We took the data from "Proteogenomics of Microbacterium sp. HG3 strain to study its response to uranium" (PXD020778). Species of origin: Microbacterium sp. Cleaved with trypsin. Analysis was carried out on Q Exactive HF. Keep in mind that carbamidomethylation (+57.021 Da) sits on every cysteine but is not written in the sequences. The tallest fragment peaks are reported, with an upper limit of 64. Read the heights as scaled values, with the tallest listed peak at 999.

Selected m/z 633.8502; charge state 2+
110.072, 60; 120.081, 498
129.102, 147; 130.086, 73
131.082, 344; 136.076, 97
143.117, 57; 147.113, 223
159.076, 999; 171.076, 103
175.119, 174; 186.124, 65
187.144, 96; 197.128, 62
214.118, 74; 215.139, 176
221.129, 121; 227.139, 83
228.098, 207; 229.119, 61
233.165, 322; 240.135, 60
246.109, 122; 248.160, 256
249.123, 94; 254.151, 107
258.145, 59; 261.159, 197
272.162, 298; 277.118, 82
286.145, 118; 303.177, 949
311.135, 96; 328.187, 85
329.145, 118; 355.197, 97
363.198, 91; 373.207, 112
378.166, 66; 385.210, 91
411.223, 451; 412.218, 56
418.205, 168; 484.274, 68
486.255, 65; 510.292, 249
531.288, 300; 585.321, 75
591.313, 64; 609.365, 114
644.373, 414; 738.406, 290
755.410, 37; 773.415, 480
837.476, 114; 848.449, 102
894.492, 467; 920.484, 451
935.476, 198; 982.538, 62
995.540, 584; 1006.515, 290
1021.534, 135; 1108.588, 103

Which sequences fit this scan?
TGLTGVEVVYTK
Conf.: 0.99

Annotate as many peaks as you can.
* 129.102 = y1-H2O
* 130.086 = y1-NH3
* 131.082 = a2
* 136.076 = imm(Y)
* 147.113 = y1
* 159.076 = b2
* 240.135 = TGV-H2O internal
* 248.160 = y2
* 254.151 = b3-H2O
* 258.145 = TGV internal
* 272.162 = b3
* 328.187 = VEV internal
* 355.197 = b4-H2O
* 373.207 = b4
* 385.210 = GVEV internal
* 411.223 = y3
* 412.218 = b5-H2O
* 510.292 = y4
* 609.365 = y5
* 738.406 = y6
* 837.476 = y7
* 894.492 = y8
* 995.540 = y9
Likely also present: TGSTFEIIDQR [z=2] - y1 175.119, b3 246.109, y2 303.177, y3 418.205, y4 531.288, y5 644.373, y6 773.415, y7 920.484, y8 1021.534